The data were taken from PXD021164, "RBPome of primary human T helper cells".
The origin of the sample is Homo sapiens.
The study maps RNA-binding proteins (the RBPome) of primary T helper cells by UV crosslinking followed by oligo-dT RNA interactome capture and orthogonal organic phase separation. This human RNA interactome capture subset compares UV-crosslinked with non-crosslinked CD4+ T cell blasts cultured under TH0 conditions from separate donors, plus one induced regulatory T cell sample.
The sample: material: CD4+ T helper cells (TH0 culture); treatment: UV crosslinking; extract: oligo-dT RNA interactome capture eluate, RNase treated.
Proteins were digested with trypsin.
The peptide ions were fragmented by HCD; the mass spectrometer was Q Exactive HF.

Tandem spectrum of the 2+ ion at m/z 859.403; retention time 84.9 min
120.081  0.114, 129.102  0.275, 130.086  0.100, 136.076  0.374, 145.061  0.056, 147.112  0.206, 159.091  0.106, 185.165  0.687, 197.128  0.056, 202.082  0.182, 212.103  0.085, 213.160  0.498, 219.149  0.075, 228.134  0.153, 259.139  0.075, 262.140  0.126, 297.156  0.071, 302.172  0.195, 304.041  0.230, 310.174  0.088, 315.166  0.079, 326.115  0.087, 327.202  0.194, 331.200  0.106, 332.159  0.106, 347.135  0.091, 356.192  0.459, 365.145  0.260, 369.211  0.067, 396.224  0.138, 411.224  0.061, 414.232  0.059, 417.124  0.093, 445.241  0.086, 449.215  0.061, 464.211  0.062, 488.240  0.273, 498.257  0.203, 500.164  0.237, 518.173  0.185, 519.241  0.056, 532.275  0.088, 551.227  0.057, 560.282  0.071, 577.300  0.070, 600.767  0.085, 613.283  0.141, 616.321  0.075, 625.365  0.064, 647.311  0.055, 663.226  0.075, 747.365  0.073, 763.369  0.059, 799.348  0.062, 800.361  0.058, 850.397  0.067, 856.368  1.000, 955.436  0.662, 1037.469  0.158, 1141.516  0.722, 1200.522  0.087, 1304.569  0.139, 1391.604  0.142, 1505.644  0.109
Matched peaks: y1+ +K = 147.112; y2+ +Y = 310.174; y3+ +T = 411.224; y4+ +S = 498.257; y5+ +D = 613.283; y6+ +E(+57.02) = 799.348; y7+ +G = 856.368; y8+ +V = 955.436; y9+ +W = 1141.516; y10+ +Y = 1304.569; y11+ +S = 1391.604; y12+ +N = 1505.644; b2+ +VL = 213.160; b3+ +N = 327.202; b4+ +S = 414.232; b5+ +Y = 577.300; b6+ +W = 763.369; y1-H2O+ = 129.102; y1-NH3+ = 130.086; b4-H2O+ = 396.224; a2+ = 185.165; prec-H2O++ = 850.397; internal NS = 202.082; internal LN = 228.134; internal LNS-H2O = 297.156; internal LNS = 315.166; internal NSY-H2O = 347.135; internal NSY = 365.145; internal YWV = 449.215; internal NSYW = 551.227; Imm-Y = 136.076; Imm-W = 159.091
First choice: VLNSYWVGE(+57.02)DSTYK
Match confidence: probable
PTMs: carbamidomethylation on E9
Formula: C78H112N18O26
Calculated monoisotopic mass: 1716.7995 Da
Explained intensity: 66%
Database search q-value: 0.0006
Taxon: Homo sapiens
Precursor neutral mass: 1716.791 Da
Order taken from the database: V1-L2